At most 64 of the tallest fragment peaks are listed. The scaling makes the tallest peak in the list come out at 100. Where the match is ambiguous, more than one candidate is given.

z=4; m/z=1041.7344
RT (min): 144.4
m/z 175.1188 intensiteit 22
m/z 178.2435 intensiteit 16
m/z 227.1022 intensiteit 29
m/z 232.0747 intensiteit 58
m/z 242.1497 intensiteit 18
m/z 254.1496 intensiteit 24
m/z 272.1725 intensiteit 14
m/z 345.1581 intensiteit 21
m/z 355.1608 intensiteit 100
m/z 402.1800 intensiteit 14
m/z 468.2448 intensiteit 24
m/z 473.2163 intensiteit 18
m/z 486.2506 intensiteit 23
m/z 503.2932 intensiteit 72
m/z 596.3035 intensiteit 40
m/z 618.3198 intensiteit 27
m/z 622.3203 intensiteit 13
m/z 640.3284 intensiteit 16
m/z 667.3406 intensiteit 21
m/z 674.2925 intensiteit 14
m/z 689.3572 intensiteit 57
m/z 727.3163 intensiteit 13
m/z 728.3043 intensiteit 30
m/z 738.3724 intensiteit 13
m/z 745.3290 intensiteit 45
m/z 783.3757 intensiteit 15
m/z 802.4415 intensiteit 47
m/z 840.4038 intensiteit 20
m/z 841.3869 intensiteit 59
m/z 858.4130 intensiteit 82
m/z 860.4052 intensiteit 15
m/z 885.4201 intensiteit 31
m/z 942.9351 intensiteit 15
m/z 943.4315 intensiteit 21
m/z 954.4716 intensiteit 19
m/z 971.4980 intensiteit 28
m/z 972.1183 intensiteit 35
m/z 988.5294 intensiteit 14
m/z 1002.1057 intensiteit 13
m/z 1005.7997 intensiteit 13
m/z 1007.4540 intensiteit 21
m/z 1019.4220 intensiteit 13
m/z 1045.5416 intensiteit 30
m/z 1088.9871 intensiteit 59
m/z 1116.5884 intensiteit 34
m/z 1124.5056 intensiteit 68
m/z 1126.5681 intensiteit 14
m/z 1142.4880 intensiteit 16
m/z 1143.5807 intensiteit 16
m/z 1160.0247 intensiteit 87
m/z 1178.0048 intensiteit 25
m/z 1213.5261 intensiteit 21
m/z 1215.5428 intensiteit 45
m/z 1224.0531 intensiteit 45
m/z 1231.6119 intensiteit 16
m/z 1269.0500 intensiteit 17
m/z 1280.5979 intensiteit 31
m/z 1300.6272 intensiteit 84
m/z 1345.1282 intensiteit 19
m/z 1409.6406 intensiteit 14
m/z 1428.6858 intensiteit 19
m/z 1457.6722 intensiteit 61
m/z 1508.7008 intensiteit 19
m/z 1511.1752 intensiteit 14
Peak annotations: internal-PEQ = 355.1608 | b8 = 858.4130 | y4 = 503.2932 | b8-NH3 = 841.3869 | b2 = 232.0747 | y6 = 689.3572 | y7 = 802.4415 | b7 = 745.3290 | internal-PEQLQ = 596.3035 | y10 = 1116.5884 | y9 = 1045.5416 | b7-NH3 = 728.3043 | internal-PE = 227.1022 | b9 = 971.4980 | y5 = 618.3198 | y20++ = 1178.0048 | internal-PEQL = 468.2448 | y8-NH3++ = 486.2506 | y1 = 175.1188 | internal-PEQLQA = 667.3406 | b3 = 345.1581 | y21++ = 1213.5261 | b8-H2O = 840.4038 | b9-NH3 = 954.4716 | b4 = 473.2163 | internal-LQ = 242.1497 | y22-NH3++ = 1269.0500 | b11 = 1143.5807 | y19++ = 1142.4880 | y11 = 1231.6119 | y26++ = 1511.1752 | b6 = 674.2925 | y8 = 988.5294 | internal-C[Carbamidomethyl]LQ = 402.1800 | b7-H2O = 727.3163
Likeliest peptide: AC[Carbamidomethyl]LQNSAIIATPEQLQAAYEDGFH[Oxidation]QC[Carbamidomethyl]DAGWLADQTVR, 0.65

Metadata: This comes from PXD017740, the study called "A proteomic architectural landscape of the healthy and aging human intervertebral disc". Biological source: Homo sapiens. Experimental condition: material: intervertebral disc; extract: 4M guanidine hydrochloride extract, tryptic peptides; fraction: high pH reversed-phase fraction 2. Digest: trypsin. The fragmentation method was HCD, and the measurements were made on Orbitrap Fusion Lumos.